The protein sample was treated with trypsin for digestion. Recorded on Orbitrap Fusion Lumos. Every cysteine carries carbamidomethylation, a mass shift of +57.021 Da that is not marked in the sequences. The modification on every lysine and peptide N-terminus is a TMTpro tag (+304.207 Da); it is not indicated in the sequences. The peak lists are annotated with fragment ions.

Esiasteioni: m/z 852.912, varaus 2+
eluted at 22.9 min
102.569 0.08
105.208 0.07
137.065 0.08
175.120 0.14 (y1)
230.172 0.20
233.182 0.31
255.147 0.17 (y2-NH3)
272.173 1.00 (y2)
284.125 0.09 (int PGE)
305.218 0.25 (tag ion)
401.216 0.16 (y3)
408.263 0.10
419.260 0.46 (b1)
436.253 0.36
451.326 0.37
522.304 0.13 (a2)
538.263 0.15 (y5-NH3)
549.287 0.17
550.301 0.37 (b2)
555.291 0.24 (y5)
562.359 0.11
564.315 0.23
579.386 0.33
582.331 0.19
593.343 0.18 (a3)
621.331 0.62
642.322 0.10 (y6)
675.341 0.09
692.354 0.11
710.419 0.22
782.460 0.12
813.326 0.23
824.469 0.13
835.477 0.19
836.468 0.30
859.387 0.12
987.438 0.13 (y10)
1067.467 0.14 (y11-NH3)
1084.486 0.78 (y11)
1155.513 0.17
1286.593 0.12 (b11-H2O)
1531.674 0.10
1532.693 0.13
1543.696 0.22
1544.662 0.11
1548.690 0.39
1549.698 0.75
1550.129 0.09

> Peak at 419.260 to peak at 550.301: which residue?
It works out to 131.041, which fits methionine (M) (residue mass 131.040).

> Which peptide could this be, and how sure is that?
NMAPGAGCSPGEPR (99%)

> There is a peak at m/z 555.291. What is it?
m/z 555.291 represents y5, namely the last 5 residues (PGEPR), charge 1+.

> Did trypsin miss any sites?
Missed sites: 0.

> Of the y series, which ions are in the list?
y1, y2, y3, y5, y6, y10 and y11.

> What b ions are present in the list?
b1 and b2.